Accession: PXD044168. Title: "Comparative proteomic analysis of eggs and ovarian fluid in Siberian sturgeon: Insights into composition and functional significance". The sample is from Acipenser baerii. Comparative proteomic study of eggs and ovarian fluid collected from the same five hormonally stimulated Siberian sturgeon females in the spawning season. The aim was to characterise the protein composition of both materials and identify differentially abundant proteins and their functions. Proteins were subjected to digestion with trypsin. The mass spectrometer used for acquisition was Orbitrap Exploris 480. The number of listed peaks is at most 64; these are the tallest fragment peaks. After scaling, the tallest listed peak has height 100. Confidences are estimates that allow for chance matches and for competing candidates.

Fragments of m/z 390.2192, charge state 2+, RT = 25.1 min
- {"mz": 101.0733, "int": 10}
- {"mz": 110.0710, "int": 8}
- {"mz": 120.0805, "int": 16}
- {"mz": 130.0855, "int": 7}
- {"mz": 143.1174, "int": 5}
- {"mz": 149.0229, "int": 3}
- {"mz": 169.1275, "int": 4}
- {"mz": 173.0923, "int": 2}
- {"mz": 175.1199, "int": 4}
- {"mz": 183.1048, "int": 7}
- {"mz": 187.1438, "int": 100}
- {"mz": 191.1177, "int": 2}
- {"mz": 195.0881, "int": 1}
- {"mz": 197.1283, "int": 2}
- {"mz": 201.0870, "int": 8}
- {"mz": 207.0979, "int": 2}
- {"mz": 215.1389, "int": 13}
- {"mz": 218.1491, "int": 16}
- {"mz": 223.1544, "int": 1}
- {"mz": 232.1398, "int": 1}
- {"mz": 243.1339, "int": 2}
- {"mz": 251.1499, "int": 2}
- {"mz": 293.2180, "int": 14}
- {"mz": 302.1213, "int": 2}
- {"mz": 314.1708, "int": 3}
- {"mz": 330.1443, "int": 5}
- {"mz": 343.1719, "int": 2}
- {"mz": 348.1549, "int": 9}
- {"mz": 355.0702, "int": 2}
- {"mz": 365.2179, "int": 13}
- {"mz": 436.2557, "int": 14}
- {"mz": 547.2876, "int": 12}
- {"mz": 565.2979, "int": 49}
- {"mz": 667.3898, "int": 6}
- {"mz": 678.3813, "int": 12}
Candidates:
- TLEAFAK, high
Mods: none | Chemical formula: C36H58N8O11 | Theoretical neutral mass: 778.4225 Da | Mass error: +1.7 ppm | Explained intensity: 78% | Bond coverage: 5 of 6 | Observed mass: 778.424 Da | Order not shown by the fragments: A6-K7
Marked peaks: 218.1491 = y2; 365.2179 = y3; 436.2557 = y4; 565.2979 = y5; 678.3813 = y6; 215.1389 = b2; 130.0855 = y1-NH3; 547.2876 = y5-H2O; 197.1283 = b2-H2O; 187.1438 = a2; 173.0923 = int(EA-CO); 201.0870 = int(EA); 243.1339 = int(LE); 314.1708 = int(LEA); 330.1443 = int(EAF-H2O); 348.1549 = int(EAF); 120.0805 = immonium F